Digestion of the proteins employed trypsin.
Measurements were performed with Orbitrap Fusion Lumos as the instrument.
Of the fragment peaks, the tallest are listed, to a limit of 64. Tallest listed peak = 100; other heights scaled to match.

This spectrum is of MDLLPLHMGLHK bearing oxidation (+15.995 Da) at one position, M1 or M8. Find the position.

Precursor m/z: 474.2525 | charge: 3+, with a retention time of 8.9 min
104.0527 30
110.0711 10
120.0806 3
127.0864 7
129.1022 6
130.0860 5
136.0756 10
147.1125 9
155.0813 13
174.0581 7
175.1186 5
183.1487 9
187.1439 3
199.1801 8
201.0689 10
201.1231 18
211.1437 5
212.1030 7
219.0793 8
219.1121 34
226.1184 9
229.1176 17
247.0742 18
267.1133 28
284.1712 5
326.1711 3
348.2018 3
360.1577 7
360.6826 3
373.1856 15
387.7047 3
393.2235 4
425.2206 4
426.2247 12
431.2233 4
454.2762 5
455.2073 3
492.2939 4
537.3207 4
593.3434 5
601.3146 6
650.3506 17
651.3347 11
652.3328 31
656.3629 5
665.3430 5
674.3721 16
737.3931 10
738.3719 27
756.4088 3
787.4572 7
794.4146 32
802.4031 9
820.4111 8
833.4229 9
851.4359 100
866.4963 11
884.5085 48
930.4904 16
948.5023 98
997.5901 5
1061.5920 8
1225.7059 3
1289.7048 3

ion(s): b2+ at 247.0742, y6+ at 738.3719 and y8+ at 948.5023 | fits: M8 | does not fit: M1. The peptide is MDLLPLHM(ox)GLHK; the site is M8.

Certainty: near certain
Peaks accounted for:
948.5023	y8+
884.5085	y8-CH4SO+
104.0527	imm M
738.3719	y6+
247.0742	b2+
674.3721	y6-CH4SO+
110.0711	imm H
147.1125	y1+
219.0793	a2+
1061.5920	y9+
360.1577	b3+
787.4572	y7-CH4SO+
601.3146	y5+
129.1022	y1-H2O+
665.3430	int. PLHM(ox)GL
130.0860	y1-NH3+
284.1712	y2+
454.2762	y4+
997.5901	y9-CH4SO+
1289.7048	y11+
1225.7059	y11-CH4SO+
455.2073	int. LHM(ox)G
348.2018	int. PLH